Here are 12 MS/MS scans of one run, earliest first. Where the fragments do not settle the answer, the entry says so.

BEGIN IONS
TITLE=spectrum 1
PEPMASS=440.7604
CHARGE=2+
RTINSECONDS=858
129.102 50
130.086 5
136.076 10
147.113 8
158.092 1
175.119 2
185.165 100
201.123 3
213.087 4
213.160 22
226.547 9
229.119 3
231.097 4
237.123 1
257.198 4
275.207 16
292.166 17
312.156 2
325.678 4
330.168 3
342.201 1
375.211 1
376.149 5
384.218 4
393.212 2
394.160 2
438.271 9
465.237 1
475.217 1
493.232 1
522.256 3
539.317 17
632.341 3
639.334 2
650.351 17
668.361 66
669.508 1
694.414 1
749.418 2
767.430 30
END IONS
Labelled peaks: y1 +K = 147.113, y2 +K = 275.207, y3 +Y = 438.271, y4 +T = 539.317, y5 +E = 668.361, y6 +V = 767.430, y6++ = 384.218, b2 +LV = 213.160, b3 +E = 342.201, y1-H2O = 129.102, y1-NH3 = 130.086, y2-H2O = 257.198, y5-H2O = 650.351, y5-H2O++ = 325.678, y6-H2O = 749.418, y6-H2O++ = 375.211, a2 = 185.165, int VE-CO = 201.123, int ET-H2O = 213.087, int VE = 229.119, int ET = 231.097, int YK = 292.166, int VET-H2O = 312.156, int VET = 330.168, int ETY-H2O = 376.149, int TYK = 393.212, int ETY = 394.160, int VETY = 493.232, int ETYK = 522.256, imm. Y = 136.076
Peptide call: LVETYKK
ID confidence: toss-up
Not ruled out: IVETYKK [toss-up]
Mass alone cannot separate the I and L versions.

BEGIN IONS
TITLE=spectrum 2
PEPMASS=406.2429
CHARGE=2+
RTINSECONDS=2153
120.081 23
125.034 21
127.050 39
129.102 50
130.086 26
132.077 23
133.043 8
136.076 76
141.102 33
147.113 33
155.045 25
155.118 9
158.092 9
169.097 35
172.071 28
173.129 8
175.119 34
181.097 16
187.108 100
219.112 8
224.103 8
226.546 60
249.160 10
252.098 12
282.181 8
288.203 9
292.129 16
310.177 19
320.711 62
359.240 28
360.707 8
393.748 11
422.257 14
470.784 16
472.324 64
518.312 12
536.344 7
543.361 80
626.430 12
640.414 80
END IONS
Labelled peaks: y1 +R = 175.119, y2 +L = 288.203, y3 +A = 359.240, y4 +L = 472.324, y5 +A = 543.361, y6 +P = 640.414, y6++ = 320.711, b2 +GN = 172.071, y1-NH3 = 158.092, b2-NH3 = 155.045, b3-NH3 = 252.098, int PAL = 282.181
Peptide call: GNPALALR
ID confidence: near certain
Molecular formula: C35H62N12O10; Bonds covered: 6 of 7

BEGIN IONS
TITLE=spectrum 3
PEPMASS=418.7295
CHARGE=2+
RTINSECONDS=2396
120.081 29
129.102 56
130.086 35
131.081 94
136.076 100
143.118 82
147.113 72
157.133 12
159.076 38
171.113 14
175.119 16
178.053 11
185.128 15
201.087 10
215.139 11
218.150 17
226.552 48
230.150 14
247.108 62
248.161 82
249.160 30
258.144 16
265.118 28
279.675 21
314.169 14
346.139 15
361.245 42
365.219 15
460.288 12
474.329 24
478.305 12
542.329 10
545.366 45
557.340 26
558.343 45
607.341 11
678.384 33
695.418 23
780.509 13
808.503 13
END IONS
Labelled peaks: y1 +K = 147.113, y2 +A = 218.150, y3 +F = 365.219, y4 +L = 478.305, y5 +E = 607.341, y6 +A = 678.384, b2 +SA = 159.076, y1-H2O = 129.102, y1-NH3 = 130.086, a2 = 131.081, int AEL = 314.169, imm. F = 120.081
Peptide call: SAAELFAK
ID confidence: near certain
Molecular formula: C38H61N9O12; Bonds covered: 6 of 7

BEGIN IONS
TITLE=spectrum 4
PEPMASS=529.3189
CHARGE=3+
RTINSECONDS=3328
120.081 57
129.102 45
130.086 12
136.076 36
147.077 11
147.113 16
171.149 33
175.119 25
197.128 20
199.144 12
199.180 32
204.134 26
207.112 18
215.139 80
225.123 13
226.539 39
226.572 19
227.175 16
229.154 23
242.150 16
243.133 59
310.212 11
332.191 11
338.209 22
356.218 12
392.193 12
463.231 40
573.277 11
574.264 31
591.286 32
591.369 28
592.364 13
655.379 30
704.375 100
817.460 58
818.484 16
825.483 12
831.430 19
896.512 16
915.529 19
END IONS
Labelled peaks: y1 +K = 147.113, y5 = 591.369, y8 +GAV = 818.484, b7 = 655.379, b9 +IG = 825.483, b10 +A = 896.512, y1-H2O = 129.102, y1-NH3 = 130.086
Peptide call: KGVVDGVIGAVPPHLK
ID confidence: very likely
Molecular formula: C73H124N20O19; Bonds covered: 6 of 15

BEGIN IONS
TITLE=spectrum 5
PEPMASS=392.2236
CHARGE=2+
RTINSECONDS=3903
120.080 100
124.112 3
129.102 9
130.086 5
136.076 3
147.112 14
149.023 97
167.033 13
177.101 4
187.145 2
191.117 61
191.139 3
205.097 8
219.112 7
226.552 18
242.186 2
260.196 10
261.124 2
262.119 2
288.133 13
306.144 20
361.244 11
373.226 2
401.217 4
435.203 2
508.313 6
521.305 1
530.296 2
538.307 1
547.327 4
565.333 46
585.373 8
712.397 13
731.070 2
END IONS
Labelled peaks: y1 +K = 147.112, y2 +L = 260.196, y3 +T = 361.244, y4 +F = 508.313, y5 +G = 565.333, y6 +F = 712.397, b2 +AF = 219.112, y1-H2O = 129.102, y1-NH3 = 130.086, y2-H2O = 242.186, y5-H2O = 547.327, a2 = 191.117, int FG-CO = 177.101, int FG = 205.097, int GFT-H2O = 288.133, int GFT = 306.144, imm. F = 120.080
Peptide call: AFGFTLK
ID confidence: near certain
Molecular formula: C39H58N8O9; Bonds covered: 6 of 6

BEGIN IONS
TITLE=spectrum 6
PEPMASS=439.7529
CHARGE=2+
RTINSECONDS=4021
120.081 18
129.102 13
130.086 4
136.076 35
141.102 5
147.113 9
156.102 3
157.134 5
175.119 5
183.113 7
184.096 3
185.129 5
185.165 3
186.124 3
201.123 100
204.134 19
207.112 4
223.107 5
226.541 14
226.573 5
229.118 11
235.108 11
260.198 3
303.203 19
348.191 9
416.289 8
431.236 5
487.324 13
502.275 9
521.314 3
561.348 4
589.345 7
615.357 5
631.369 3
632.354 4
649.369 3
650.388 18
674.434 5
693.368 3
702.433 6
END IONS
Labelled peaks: y1 +K = 147.113, y2 +G = 204.134, y3 +V = 303.203, y4 +I = 416.289, y5 +A = 487.324, y6 +Y = 650.388, b2 +DL = 229.118, y1-H2O = 129.102, y1-NH3 = 130.086, y2-H2O = 186.124, a2 = 201.123, prec-NH3++ = 431.236, int AI-CO = 157.134, int AI = 185.129, int YA-CO = 207.112, int YA = 235.108, int LYA = 348.191, imm. Y = 136.076
Peptide call: DLYAIVGK
ID confidence: near certain
Molecular formula: C41H67N9O12; Bonds covered: 6 of 7

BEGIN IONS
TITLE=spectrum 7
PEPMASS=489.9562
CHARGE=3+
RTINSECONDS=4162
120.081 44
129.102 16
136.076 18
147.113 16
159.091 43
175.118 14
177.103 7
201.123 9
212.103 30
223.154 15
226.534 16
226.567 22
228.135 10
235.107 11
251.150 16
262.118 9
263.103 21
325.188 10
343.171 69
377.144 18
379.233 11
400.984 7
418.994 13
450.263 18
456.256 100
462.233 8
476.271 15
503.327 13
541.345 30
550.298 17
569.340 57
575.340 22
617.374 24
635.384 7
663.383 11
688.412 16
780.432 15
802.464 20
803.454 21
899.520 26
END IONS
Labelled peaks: y1 +K = 147.113, y4 +ETV = 476.271, y5 +V = 575.340, y7 +NL = 802.464, y8 +P = 899.520, y8++ = 450.263, b3 +RAD = 343.171, b4 +L = 456.256, b5 +I = 569.340, b7 +PN = 780.432, y1-H2O = 129.102, b6-NH3++ = 325.188, a5 = 541.345, int TV = 201.123, int PN = 212.103, int NL = 228.135
Peptide call: RADLIPNLVETVK
ID confidence: near certain
Molecular formula: C65H114N18O20; Bonds covered: 8 of 12
Another precursor seems to contribute: HLLEGIWNSLKR (3+, m/z 489.28): y1 = 175.118, b2 = 251.150, y4 = 503.327, b5 = 550.298, y5 = 617.374, b6 = 663.383, y6 = 803.454

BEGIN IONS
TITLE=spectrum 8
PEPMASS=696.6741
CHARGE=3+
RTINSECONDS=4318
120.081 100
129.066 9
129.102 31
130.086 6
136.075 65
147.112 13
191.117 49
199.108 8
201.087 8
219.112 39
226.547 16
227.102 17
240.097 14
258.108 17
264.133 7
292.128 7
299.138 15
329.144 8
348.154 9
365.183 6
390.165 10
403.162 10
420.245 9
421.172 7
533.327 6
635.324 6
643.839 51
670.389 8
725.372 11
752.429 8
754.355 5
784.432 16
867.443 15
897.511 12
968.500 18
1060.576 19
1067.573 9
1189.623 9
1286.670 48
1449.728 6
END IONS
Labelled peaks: y1 +K = 147.112, y4 +SSV = 420.245, y5 +L = 533.327, y6 +H = 670.389, y7 +N = 784.432, y8 +L = 897.511, y9 +Y = 1060.576, y10 +E = 1189.623, y11 +P = 1286.670, y11++ = 643.839, y12 +Y = 1449.728, y12++ = 725.372, b2 +FA = 219.112, b3 +E = 348.154, y1-H2O = 129.102, y1-NH3 = 130.086, y11-NH3++ = 635.324, a2 = 191.117, int PE-CO = 199.108, int AE = 201.087, int PE = 227.102, int EQ-H2O = 240.097, int EQ = 258.108, int QY-CO = 264.133, int QY = 292.128, int AEQ = 329.144, int YPE = 390.165, int EQY-H2O = 403.162, int EQY = 421.172, int PEYLNH = 754.355, imm. F = 120.081, imm. Y = 136.075
Peptide call: FAEQYYPEYLNHLSSVK
ID confidence: near certain
Molecular formula: C98H138N22O29; Bonds covered: 12 of 16

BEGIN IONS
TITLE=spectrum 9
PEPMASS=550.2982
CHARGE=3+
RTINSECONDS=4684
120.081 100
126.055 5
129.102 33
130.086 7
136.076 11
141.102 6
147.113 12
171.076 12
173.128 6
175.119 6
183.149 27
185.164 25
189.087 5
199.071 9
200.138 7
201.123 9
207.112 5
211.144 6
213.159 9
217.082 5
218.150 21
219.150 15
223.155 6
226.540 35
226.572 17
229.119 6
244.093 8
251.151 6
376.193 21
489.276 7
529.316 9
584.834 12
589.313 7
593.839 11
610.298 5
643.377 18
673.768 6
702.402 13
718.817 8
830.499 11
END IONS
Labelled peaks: y1 +K = 147.113, y2 +A = 218.150, y6 = 702.402, y7 +K = 830.499, y9++ +NL = 529.316, y10++ +E = 593.839, y11++ +V = 643.377, b2 +ES = 217.082, y1-H2O = 129.102, y1-NH3 = 130.086, y2-H2O = 200.138, y2-NH3 = 201.123, y10-H2O++ = 584.834, b2-H2O = 199.071, a2 = 189.087, int VE = 229.119, int EN = 244.093, imm. F = 120.081
Peptide call: ESFVENLKIELEAK
ID confidence: near certain
Molecular formula: C74H121N17O25; Bonds covered: 8 of 13

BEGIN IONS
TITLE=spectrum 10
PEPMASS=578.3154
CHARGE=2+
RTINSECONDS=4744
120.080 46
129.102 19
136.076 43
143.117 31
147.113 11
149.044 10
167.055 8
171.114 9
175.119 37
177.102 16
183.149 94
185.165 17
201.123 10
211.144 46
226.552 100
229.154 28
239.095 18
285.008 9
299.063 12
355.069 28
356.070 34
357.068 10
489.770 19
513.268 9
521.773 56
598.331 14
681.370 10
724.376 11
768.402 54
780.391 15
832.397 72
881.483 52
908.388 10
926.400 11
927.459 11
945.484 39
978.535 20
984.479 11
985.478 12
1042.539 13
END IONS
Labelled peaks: y1 +R = 175.119, y4 +FYL = 598.331, y6 +SM(ox) = 832.397, y7 +L = 945.484, y8 +P = 1042.539, y8++ = 521.773, b2 +LP = 211.144, y5-CH4SO = 681.370, y6-CH4SO = 768.402, y7-CH4SO = 881.483, y8-CH4SO = 978.535, y8-CH4SO++ = 489.770, a2 = 183.149, int LS = 201.123, imm. F = 120.080, imm. Y = 136.076
Peptide call: LPLSM(ox)FYLR
ID confidence: near certain
Molecular formula: C55H86N12O13S; Bonds covered: 5 of 8

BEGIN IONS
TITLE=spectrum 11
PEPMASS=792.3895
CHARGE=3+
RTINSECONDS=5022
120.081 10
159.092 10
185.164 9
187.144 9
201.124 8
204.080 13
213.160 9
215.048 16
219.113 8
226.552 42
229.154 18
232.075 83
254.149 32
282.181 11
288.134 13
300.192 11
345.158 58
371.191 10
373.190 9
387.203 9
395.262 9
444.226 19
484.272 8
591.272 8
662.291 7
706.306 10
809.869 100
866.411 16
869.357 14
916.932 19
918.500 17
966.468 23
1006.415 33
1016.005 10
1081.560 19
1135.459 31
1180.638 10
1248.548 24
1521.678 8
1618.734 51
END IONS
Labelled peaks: y5 = 591.272, y6 +D = 706.306, y7 +Y = 869.357, y8 +H = 1006.415, y9 +E = 1135.459, y10 +I = 1248.548, y13 +SSV = 1521.678, y14 +P = 1618.734, y14++ = 809.869, y15++ +L = 866.411, y16++ +T = 916.932, y17++ +V = 966.468, y18++ +V = 1016.005, b2 +AC(cam) = 232.075, b3 +L = 345.158, b4 +V = 444.226, a2 = 204.080, int LV-CO = 185.164, int VT = 201.124, int LV = 213.160, int VVT-H2O = 282.181, int VVT = 300.192, int PSSV = 371.191, int C(cam)LV = 373.190, int PSSVI = 484.272
Peptide call: AC(cam)LVVTLPSSVIEHYDESAER
ID confidence: near certain
Molecular formula: C102H163N27O36S; Bonds covered: 13 of 20

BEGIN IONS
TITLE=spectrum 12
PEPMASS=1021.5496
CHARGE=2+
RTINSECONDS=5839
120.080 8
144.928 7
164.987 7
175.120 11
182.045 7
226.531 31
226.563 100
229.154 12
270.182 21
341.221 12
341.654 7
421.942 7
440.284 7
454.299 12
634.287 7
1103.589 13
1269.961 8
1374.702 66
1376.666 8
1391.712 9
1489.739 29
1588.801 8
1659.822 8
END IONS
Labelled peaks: y1 +R = 175.120, y11 = 1103.589, y14 +PSS = 1374.702, y15 +D = 1489.739, y16 +V = 1588.801, y17 +A = 1659.822, b3 +VGI = 270.182, b5 +IA = 454.299, imm. F = 120.080
Peptide call: VGIIAVDPSSPFTGGALLGDR
ID confidence: very likely
Molecular formula: C91H148N24O29; Bonds covered: 7 of 20

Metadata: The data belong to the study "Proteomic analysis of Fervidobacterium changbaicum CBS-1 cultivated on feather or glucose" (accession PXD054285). This sample is of Fervidobacterium changbaicum origin. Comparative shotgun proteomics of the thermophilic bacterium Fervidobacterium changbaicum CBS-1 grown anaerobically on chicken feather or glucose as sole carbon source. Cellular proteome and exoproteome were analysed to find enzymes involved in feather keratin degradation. Bead-beating protein extraction, short SDS-PAGE migration, single band excision, cysteine alkylation, trypsin digestion; Exploris 480 data-dependent acquisition, label-free spectral counting. Recorded for this sample: strain: CBS-1; genome: CP026721. Protein cleavage by trypsin. Instrument used: Orbitrap Exploris 480.